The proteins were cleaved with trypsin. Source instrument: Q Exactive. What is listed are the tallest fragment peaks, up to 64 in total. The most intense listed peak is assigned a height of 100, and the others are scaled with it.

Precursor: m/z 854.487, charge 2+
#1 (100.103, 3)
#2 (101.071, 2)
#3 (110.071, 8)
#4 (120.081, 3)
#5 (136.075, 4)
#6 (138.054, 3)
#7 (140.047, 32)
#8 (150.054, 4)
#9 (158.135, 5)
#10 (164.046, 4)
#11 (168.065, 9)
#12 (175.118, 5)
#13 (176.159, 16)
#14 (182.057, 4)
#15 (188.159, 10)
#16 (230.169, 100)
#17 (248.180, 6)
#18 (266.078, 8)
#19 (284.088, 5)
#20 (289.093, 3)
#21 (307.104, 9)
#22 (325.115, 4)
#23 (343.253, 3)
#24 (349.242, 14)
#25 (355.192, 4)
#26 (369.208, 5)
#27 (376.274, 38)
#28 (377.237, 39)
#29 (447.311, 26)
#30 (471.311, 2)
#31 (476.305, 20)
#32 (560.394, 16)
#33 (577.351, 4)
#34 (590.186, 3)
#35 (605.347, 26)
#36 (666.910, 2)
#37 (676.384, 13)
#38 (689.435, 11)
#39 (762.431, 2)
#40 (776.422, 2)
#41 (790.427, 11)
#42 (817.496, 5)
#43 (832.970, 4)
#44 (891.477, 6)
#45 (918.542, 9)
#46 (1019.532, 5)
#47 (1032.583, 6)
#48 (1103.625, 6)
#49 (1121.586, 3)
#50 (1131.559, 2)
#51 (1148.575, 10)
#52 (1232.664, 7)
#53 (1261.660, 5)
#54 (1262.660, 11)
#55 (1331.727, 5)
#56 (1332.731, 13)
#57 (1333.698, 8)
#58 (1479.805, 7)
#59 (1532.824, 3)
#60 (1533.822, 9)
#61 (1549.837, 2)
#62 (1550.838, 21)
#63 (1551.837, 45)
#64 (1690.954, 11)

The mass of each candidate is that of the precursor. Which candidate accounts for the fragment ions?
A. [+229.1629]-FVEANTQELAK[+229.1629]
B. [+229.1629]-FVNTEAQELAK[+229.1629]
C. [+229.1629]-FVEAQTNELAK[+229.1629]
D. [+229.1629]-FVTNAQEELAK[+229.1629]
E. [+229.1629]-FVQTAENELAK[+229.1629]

Selected: A, [+229.1629]-FVEANTQELAK[+229.1629].

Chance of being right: 0.99
Annotation: 101.071 = imm. Q, 120.081 = imm. F, 230.169 = intact tag, 349.242 = a1, 376.274 = y1, 377.237 = b1, 447.311 = y2, 476.305 = b2, 560.394 = y3, 577.351 = a3, 605.347 = b3, 676.384 = b4, 689.435 = y4, 762.431 = a5, 790.427 = b5, 817.496 = y5, 891.477 = b6, 918.542 = y6, 1019.532 = b7, 1032.583 = y7, 1103.625 = y8, 1148.575 = b8, 1232.664 = y9, 1261.660 = b9, 1331.727 = y10